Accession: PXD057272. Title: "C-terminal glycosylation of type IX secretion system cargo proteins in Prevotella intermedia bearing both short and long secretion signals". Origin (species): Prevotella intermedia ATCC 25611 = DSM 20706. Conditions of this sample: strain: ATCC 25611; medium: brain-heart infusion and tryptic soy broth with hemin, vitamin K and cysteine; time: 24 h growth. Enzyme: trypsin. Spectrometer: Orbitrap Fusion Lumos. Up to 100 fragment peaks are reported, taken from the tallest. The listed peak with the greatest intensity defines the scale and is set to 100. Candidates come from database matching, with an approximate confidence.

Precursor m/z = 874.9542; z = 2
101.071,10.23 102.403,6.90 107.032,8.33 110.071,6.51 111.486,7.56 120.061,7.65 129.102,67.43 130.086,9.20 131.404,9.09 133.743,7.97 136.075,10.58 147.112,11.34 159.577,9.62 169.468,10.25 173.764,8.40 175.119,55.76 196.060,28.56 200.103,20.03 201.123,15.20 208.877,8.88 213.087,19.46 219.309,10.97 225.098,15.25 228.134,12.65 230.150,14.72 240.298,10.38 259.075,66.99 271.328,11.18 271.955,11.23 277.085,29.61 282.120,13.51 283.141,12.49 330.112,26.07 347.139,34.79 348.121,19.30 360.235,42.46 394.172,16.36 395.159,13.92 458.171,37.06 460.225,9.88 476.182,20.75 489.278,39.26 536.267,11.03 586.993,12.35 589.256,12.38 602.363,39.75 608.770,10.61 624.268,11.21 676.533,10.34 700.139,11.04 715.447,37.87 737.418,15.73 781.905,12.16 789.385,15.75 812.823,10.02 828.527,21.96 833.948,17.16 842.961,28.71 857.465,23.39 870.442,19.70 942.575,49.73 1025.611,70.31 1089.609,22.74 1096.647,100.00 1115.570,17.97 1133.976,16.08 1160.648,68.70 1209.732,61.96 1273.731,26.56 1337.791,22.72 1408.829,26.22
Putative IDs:
#1 EM(+15.99)AQLAM(+15.99)NLLLEGKR, 99%
Modifications: oxidation on M2 and oxidation on M7; Formula: C73H129N21O24S2; Calculated mass: 1747.8961 Da; Explained intensity: 61%; Bond coverage: 12 of 14; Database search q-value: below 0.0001; Measured neutral mass: 1747.894 Da
Ion assignments: immonium Q at 101.071 | y1 at 175.119 | b2-CH4SO at 213.087 | b2-H2O at 259.075 | b2 at 277.085 | b3-H2O at 330.112 | int(M(+15.99)AQ) at 347.139 | b3 at 348.121 | y3 at 360.235 | b4-H2O at 458.171 | int(M(+15.99)AQL) at 460.225 | b4 at 476.182 | y4 at 489.278 | y5 at 602.363 | y6 at 715.447 | y7 at 828.527 | prec-CH4SO^2 at 842.961 | y8 at 942.575 | y9-CH4SO at 1025.611 | y9 at 1089.609 | y10-CH4SO at 1096.647 | y10 at 1160.648 | y11-CH4SO at 1209.732 | y11 at 1273.731 | y12-CH4SO at 1337.791 | y13-CH4SO at 1408.829